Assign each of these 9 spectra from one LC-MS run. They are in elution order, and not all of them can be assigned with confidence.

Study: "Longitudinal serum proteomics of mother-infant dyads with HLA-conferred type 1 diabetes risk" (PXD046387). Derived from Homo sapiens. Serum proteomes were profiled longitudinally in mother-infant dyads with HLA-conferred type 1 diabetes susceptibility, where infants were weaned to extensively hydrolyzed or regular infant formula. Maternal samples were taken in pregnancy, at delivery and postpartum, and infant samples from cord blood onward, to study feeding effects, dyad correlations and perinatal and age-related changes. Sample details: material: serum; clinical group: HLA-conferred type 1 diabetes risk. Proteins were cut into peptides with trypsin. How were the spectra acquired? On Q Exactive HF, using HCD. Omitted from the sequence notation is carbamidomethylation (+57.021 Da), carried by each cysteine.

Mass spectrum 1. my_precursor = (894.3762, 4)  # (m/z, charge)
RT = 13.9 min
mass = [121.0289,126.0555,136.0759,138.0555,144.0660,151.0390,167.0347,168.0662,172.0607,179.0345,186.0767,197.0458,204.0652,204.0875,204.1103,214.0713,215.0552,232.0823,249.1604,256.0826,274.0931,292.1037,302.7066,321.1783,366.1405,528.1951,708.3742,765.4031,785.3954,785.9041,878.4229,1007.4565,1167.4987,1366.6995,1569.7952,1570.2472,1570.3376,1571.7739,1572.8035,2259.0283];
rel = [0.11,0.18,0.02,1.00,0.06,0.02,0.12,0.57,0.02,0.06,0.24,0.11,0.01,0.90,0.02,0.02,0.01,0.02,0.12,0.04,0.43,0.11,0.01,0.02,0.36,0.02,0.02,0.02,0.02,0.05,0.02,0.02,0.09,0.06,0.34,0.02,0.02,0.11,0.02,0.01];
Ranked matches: unidentified

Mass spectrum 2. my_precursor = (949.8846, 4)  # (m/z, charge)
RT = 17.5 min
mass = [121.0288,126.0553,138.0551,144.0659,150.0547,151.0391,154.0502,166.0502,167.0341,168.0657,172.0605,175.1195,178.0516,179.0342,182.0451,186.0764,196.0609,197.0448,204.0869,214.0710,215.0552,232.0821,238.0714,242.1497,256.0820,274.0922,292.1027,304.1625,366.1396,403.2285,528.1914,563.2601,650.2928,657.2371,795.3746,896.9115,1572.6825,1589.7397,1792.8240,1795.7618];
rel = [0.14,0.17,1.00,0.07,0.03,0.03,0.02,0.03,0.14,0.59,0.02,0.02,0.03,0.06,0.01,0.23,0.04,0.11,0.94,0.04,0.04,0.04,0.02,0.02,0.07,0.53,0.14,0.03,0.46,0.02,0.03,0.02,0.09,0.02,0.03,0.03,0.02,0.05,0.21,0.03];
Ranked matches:
* LQNNENN[+2204.7724]ISCVER selected as M+2 (very likely)
Modified residues: an N-glycan of composition HexNAc4Hex5NeuAc2 on N7 | Order not shown by the fragments: L1-Q2, N3-I8
Fragment matches: 175.12: y1, 304.16: y2, 403.23: y3, 563.26: y4, 650.29: y5, 242.15: b2, 138.06: HexNAc fragment oxonium, 144.07: HexNAc fragment oxonium, 168.07: HexNAc-2H2O oxonium, 186.08: HexNAc-H2O oxonium, 204.09: HexNAc oxonium, 274.09: NeuAc-H2O oxonium, 292.10: NeuAc oxonium, 366.14: HexHexNAc oxonium, 528.19: Hex2HexNAc oxonium, 657.24: HexHexNAcNeuAc oxonium, 795.37: Y0^2+, 896.91: Y1^2+, 1589.74: Y0, 1792.82: Y1

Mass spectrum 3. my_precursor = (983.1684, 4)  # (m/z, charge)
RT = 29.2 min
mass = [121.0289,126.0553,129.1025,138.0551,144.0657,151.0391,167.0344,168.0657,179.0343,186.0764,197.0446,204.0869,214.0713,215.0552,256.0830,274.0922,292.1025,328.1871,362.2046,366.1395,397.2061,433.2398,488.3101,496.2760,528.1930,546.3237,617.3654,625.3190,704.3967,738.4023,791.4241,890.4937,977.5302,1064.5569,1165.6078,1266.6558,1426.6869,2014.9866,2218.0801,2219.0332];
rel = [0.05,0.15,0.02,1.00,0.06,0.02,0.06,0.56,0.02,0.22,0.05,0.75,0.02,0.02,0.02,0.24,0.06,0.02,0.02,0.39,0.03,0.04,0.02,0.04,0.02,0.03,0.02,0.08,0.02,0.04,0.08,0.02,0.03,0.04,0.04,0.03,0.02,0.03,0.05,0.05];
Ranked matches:
* VIDFN[+1913.6770]CTTSSVSSALANTK selected as M+1 (very likely)
Modified residues: an N-glycan of composition HexNAc4Hex5NeuAc1 on N5 | Order not shown by the fragments: V1-D3, F4-N5, N17-K19
Fragment matches: 362.20: y3, 433.24: y4, 546.32: y5, 617.37: y6, 704.40: y7, 791.42: y8, 890.49: y9, 977.53: y10, 1064.56: y11, 1165.61: y12, 1266.66: y13, 1426.69: y14, 328.19: b3, 129.10: y1-18, 625.32: y13-17^2+, 138.06: HexNAc fragment oxonium, 144.07: HexNAc fragment oxonium, 168.07: HexNAc-2H2O oxonium, 186.08: HexNAc-H2O oxonium, 204.09: HexNAc oxonium, 274.09: NeuAc-H2O oxonium, 292.10: NeuAc oxonium, 366.14: HexHexNAc oxonium, 528.19: Hex2HexNAc oxonium, 2014.99: Y0, 2218.08: Y1

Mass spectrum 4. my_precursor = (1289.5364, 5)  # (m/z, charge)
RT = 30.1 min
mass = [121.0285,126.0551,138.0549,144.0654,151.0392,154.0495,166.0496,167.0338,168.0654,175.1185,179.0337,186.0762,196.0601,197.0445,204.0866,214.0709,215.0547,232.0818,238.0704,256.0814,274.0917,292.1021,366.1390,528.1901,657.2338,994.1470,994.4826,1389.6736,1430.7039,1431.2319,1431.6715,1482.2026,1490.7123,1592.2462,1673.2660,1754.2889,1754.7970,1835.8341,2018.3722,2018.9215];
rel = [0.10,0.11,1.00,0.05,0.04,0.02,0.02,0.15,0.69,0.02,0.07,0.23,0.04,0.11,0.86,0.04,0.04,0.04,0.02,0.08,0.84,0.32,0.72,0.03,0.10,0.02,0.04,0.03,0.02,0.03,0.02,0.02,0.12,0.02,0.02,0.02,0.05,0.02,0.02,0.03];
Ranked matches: no peptide assigned

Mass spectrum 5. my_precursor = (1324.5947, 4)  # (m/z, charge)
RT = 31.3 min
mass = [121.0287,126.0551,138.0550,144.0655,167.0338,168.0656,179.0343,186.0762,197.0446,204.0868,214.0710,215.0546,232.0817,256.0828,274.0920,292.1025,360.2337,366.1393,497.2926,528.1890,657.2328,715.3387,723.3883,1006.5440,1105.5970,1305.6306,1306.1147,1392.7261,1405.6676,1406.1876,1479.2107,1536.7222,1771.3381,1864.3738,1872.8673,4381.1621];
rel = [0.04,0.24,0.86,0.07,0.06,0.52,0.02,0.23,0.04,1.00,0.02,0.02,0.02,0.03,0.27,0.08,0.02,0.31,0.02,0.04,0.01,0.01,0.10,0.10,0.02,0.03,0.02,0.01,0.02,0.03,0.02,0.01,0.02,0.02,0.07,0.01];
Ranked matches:
* SLGNVN[+1751.6242]FTVSAEALESQELCGTEVPSVPEHGRK selected as M+2 (very likely)
Modified residues: an N-glycan of composition HexNAc4Hex4NeuAc1 on N6 | Order not shown by the fragments: S1-N6, T8-V9, S10-C20, G21-E23, P25-V27, P28-E29, G31-K33
Fragment matches: 360.23: y3, 497.29: y4, 723.39: y6, 1006.54: y9, 1105.60: y10, 1392.73: y13, 1305.63: y24^2+, 1405.67: y26^2+, 1479.21: y27^2+, 715.34: b7-17, 138.06: HexNAc fragment oxonium, 144.07: HexNAc fragment oxonium, 168.07: HexNAc-2H2O oxonium, 186.08: HexNAc-H2O oxonium, 204.09: HexNAc oxonium, 274.09: NeuAc-H2O oxonium, 292.10: NeuAc oxonium, 366.14: HexHexNAc oxonium, 528.19: Hex2HexNAc oxonium, 657.23: HexHexNAcNeuAc oxonium, 1771.34: Y0^2+, 1872.87: Y1^2+

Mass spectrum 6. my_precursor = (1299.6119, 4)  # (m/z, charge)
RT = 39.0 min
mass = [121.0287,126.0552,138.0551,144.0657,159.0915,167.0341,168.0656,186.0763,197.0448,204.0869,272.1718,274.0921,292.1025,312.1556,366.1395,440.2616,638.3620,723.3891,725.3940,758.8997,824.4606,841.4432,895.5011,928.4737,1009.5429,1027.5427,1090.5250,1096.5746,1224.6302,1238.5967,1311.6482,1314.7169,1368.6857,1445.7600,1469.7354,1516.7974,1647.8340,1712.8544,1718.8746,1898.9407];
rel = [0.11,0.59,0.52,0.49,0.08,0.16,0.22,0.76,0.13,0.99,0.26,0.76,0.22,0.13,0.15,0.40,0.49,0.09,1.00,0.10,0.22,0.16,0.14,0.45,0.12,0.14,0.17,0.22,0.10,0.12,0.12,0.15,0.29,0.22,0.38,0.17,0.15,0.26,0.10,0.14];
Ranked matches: unknown

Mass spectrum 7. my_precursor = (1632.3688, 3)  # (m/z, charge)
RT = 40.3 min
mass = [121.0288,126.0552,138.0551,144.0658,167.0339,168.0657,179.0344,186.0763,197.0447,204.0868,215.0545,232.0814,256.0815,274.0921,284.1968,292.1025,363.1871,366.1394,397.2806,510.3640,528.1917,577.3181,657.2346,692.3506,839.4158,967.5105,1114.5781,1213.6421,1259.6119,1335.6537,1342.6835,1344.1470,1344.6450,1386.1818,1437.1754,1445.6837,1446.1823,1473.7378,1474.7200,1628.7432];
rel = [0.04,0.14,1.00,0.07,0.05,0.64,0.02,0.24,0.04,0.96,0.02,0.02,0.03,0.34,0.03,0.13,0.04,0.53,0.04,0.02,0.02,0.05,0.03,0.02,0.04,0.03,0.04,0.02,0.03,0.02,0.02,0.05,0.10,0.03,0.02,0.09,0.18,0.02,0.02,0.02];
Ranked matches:
* LGACNDTLQQLMEVFKFDTISEK plus an N-glycan near 2206 Da; its composition is open, taking the precursor as the M+2 isotope peak (very likely)
Fragment matches: 363.19: y3, 577.32: y5, 692.35: y6, 839.42: y7, 967.51: y8, 1114.58: y9, 1213.64: y10, 1342.68: y11, 1473.74: y12, 138.06: HexNAc fragment oxonium, 144.07: HexNAc fragment oxonium, 168.07: HexNAc-2H2O oxonium, 186.08: HexNAc-H2O oxonium, 204.09: HexNAc oxonium, 274.09: NeuAc-H2O oxonium, 292.10: NeuAc oxonium, 366.14: HexHexNAc oxonium, 528.19: Hex2HexNAc oxonium, 657.23: HexHexNAcNeuAc oxonium, 1344.15: Y0^2+, 1445.68: Y1^2+, 1344.65: Y0^2+ 13C, 1446.18: Y1^2+ 13C

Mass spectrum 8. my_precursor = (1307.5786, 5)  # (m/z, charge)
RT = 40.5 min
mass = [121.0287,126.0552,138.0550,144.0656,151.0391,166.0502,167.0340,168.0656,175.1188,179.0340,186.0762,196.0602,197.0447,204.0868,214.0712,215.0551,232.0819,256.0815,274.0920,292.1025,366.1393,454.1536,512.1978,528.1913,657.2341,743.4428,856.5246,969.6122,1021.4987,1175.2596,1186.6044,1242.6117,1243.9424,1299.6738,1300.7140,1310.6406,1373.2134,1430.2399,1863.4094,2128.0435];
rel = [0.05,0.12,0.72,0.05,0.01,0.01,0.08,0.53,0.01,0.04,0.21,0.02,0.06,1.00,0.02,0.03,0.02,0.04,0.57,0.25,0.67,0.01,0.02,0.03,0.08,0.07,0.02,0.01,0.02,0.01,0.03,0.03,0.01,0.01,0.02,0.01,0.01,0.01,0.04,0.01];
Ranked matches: unassigned

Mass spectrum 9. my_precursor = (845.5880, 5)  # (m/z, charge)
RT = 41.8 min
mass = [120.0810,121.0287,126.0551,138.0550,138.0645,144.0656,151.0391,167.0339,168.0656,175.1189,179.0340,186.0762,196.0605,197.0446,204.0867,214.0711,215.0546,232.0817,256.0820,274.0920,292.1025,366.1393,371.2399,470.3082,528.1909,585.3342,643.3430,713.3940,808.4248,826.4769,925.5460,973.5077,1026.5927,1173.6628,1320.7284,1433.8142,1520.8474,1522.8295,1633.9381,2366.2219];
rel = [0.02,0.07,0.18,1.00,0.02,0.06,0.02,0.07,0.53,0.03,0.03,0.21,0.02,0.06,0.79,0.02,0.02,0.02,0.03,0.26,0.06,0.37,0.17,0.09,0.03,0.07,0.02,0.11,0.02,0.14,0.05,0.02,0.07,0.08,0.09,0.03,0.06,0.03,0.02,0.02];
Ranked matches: unassigned